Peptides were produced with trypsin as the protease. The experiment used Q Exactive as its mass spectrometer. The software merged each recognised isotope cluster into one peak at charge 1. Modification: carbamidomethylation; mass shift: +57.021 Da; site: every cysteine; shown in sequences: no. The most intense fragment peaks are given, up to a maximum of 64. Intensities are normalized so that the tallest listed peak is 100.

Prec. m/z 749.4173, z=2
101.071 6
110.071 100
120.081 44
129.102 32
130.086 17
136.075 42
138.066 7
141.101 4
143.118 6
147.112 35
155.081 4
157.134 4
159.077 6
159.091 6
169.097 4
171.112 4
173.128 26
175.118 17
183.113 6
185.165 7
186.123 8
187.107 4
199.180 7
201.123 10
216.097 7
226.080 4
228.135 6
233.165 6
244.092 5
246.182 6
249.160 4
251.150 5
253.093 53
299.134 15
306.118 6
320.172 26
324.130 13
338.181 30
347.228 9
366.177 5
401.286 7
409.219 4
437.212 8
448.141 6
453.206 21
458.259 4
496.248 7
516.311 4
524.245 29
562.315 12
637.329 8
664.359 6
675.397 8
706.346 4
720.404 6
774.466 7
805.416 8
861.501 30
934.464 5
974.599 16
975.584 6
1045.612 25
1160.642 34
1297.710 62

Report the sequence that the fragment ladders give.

Precursor (2+) at m/z 749.4173: neutral mass 1496.820 Da.

y series, read from the C-terminus, beginning at water plus a proton (19.018):
y1 147.112: +128.094 = K
y2 246.182: +99.070 = V
y3 347.228: +101.046 = T
y5 562.315: +215.087 = a mass that would fit N + T, or Q + S
y6 675.397: +113.082 = L/I
y7 774.466: +99.069 = V
y8 861.501: +87.035 = S
y9 974.599: +113.098 = L/I
y? 1297.710: +323.111 = a mass that would fit C(+57.02) + Y
Step from the final y ion to the whole peptide (MH+): 200.12 = a mass that would fit L/I + S, or T + V

Series: b; read from: N-terminus; start: a proton (1.007):
b2 201.123: +200.116 = a mass that would fit L/I + S, or T + V
b3 338.181: +137.058 = H
b4 453.206: +115.025 = D
b5 524.245: +71.039 = A
b6 637.329: +113.084 = L/I

Putting the steps together: <200.116>HDALSVL<215.087>TVK. This is not a full sequence. L is written for L/I.

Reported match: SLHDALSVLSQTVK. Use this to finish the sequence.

200.116 = SL (calculated 200.116)
215.087 = SQ (calculated 215.091)
Calculated mass 1496.820 Da; observed 1496.820 Da.

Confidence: secure, 99%
What each peak is: 101.07 is immonium Q, 110.07 is immonium H, 129.10 is y1-18, 130.09 is y1-17, 147.11 is y1, 169.10 is internal SV-18, 173.13 is a2, 183.11 is b2-18, 187.11 is internal SV, 201.12 is b2, 216.10 is internal SQ, 246.18 is y2, 251.15 is internal LH, 253.09 is internal HD, 320.17 is b3-18, 324.13 is internal HDA, 338.18 is b3, 347.23 is y3, 366.18 is internal LHD, 437.21 is internal LHDA, 453.21 is b4, 458.26 is y4-17, 496.25 is a5, 524.25 is b5, 562.32 is y5, 637.33 is b6, 675.40 is y6, 706.35 is b7-18, 774.47 is y7, 805.42 is b8-18, 861.50 is y8, 974.60 is y9, 1045.61 is y10, 1160.64 is y11, 1297.71 is y12